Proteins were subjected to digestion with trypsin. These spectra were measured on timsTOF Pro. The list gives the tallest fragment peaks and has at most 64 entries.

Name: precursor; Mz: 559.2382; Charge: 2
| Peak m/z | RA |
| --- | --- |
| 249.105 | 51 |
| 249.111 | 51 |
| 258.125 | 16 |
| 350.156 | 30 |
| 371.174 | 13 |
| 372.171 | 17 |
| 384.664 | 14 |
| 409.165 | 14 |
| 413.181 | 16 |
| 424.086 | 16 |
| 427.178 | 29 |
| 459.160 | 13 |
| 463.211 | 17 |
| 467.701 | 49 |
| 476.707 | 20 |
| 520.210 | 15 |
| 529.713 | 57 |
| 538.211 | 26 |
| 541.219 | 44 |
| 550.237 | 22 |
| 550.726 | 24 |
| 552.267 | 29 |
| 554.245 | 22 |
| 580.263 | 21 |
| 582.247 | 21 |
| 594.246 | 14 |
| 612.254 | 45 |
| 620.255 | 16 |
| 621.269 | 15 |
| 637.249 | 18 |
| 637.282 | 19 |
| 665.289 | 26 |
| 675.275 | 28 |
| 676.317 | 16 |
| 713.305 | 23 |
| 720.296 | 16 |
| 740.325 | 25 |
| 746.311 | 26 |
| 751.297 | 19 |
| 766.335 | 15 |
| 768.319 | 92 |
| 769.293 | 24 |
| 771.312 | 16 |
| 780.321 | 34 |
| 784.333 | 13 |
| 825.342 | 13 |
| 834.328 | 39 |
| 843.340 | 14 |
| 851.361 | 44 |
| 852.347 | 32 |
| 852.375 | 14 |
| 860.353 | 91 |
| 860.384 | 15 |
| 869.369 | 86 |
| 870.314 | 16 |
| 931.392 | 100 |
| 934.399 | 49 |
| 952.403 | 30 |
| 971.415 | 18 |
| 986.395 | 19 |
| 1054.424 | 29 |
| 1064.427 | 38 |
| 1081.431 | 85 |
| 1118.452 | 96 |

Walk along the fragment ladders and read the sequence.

Given a precursor m/z of 559.2382 and a charge of 2+, the neutral mass equals 1116.462 Da.

y ions: C-terminus first, starting mass water plus a proton (19.018):
y2 249.111: +230.093 = a mass that would fit E + T, or M + V
y3 350.156: +101.045 = T
y5 538.211: +188.055 = a mass that would fit G + M
y6 675.275: +137.064 = H
y7 746.311: +71.036 = A
y8 860.353: +114.042 = N
y9 931.392: +71.039 = A
Remaining mass between the last y ion and MH+: 186.08 = W

Reading from the N-terminal end, the b series starts at a proton (1.007):
b2 258.125: +257.118 = a mass that would fit A + W, or E + K, or E + Q
b3 372.171: +114.046 = N
b5 580.263: +208.092 = a mass that would fit A + H
b6 637.282: +57.019 = G
b7 768.319: +131.037 = M
b8 869.369: +101.050 = T
Final b -> MH+ less water: 230.09 = a mass that would fit E + T, or M + V

Sequence with mass gaps: WANAHGMT{230.093}.

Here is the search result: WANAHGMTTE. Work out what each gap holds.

The gap of 230.093 is TE, calculated 230.090.
Whole peptide: calculated 1116.466 Da, measured 1116.462.

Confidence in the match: confident
Identified fragments:
249.111 y(2)
258.125 b(2)
350.156 y(3)
372.171 b(3)
384.664 b(7) 2+
427.178 int HGMT
476.707 b(9)-H2O 2+
520.210 y(5)-H2O
538.211 y(5)
550.237 prec-H2O 2+
550.726 prec-NH3 2+
552.267 a(5)
580.263 b(5)
620.255 b(6)-NH3
637.282 b(6)
675.275 y(6)
740.325 a(7)
746.311 y(7)
751.297 b(7)-NH3
768.319 b(7)
843.340 y(8)-NH3
851.361 b(8)-H2O
852.347 b(8)-NH3
860.353 y(8)
869.369 b(8)
931.392 y(9)
952.403 b(9)-H2O